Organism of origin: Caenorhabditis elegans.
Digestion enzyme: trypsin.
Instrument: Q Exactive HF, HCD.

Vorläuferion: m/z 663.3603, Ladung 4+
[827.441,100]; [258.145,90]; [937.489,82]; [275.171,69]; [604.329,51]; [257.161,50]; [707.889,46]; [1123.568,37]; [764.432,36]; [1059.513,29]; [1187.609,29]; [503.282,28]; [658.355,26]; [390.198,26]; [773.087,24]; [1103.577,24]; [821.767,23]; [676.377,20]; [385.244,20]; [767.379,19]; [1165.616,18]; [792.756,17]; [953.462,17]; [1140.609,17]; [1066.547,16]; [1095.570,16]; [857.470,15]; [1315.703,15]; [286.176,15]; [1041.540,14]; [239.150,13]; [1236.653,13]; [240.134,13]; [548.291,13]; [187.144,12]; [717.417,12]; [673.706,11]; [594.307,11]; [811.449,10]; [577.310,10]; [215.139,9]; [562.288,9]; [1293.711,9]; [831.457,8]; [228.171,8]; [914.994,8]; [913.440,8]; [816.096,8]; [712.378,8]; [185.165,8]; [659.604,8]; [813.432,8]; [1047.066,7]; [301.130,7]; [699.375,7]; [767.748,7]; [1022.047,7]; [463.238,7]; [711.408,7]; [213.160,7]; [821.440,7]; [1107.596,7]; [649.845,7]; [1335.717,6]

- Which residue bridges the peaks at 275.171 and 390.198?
  Here the gap is 115.027, a match for aspartate (D) with its residue mass of 115.027.

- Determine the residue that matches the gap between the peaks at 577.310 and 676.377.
  Between the peaks lies a gap of 99.067, matching valine (V), for which the residue mass is 99.068.

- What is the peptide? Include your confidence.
  GLYSRVFNWLVKKC[Nethylmaleimide]NLTLDQK
Reliability: confident

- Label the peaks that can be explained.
  y2 at 275.171, y3 at 390.198, y4 at 503.282, y5 at 604.329, y6 at 717.417, y7 at 831.457, y8 at 1059.513, y9 at 1187.609, y9^2 at 594.307, y10 at 1315.703, y10^2 at 658.355, y11^2 at 707.889, y12^2 at 764.432, y13^2 at 857.470, y18^3 at 773.087, y19^3 at 827.441, b5 at 577.310, b6 at 676.377, b8 at 937.489, b9 at 1123.568, b9^2 at 562.288, b10 at 1236.653, b11 at 1335.717, b19^3 at 792.756, y2-H2O at 257.161, y2-NH3 at 258.145, y10-NH3^2 at 649.845, y11-NH3^2 at 699.375, a9 at 1095.570, internal LV-CO at 185.165, internal LT-CO at 187.144, internal LV at 213.160, internal LT at 215.139, internal VK at 228.171, internal NW at 301.130